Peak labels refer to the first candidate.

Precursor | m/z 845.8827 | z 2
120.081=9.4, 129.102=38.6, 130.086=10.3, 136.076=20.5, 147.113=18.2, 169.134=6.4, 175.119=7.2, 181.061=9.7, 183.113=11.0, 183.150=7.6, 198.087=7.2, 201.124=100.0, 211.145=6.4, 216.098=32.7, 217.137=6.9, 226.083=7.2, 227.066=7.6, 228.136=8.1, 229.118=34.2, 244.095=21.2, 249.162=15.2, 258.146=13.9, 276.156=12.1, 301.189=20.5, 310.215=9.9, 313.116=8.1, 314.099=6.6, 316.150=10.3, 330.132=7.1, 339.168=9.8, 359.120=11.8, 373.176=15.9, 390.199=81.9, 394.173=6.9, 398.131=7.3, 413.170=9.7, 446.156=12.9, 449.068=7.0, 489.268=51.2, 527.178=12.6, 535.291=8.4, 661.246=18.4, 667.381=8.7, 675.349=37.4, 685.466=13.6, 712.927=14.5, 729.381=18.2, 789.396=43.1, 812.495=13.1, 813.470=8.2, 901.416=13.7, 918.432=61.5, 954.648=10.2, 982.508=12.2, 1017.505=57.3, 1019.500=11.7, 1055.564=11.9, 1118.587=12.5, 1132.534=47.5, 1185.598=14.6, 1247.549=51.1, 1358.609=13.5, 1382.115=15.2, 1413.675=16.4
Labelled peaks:
147.113	y1 +K
276.156	y2 +E
390.199	y3 +N
489.268	y4 +V
675.349	y5 +W
789.396	y6 +N
918.432	y7 +E
1017.505	y8 +V
1132.534	y9 +D
1247.549	y10 +D
229.118	b2 +DL
316.150	b3 +S
129.102	y1-H2O
130.086	y1-NH3
258.146	y2-H2O
373.176	y3-NH3
901.416	y7-NH3
201.124	a2
198.087	internal SQ-H2O
216.098	internal SQ
244.095	internal QD
330.132	internal DDV
359.120	internal QDD
446.156	internal SQDD
Peptide: DLSQDDVENWVNEK [0.99]
Monoisotopic mass: 1689.7482 Da
Precursor error: +1.6 ppm
Explained intensity: 64%
Cleavages seen: 12 of 13
Protein's organism: Candida albicans
Neutral mass: 1689.751 Da

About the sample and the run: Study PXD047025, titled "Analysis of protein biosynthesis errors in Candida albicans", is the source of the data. Sample source (organism): Candida albicans. Sample conditions: strain: T0; genotype: wild type; material: cells; medium: YPD; time: exponential phase (OD 1.0-1.5). The peptides result from digestion with trypsin. Instrument = Q Exactive.